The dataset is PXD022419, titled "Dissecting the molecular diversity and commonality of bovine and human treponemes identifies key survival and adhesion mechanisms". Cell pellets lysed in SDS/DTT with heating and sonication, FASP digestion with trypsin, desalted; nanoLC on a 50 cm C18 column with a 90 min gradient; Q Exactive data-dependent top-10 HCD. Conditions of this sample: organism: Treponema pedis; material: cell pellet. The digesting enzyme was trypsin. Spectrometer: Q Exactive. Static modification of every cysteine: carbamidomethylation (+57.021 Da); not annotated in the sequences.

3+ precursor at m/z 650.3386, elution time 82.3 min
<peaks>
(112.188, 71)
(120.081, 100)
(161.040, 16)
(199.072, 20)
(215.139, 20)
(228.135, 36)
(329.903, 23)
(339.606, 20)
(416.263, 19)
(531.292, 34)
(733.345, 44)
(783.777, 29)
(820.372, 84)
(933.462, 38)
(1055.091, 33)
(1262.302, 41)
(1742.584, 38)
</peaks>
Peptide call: DTLLNLAQFLSSDDLAGR (fairly confident)
Chemical formula: C84H137N23O30 | Error: +1.9 ppm | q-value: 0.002 | From protein: Flagellar motor protein MotB (motB, S5ZKM7) | Order not fixed by the main ion series: D1-F9, S12-D13, L15-R18
Fragment ions: 120.081 = immonium F | 199.072 = b(2)-H2O | 215.139 = int TL | 228.135 = int LN | 416.263 = y(4) | 531.292 = y(5) | 733.345 = y(7) | 820.372 = y(8) | 933.462 = y(9)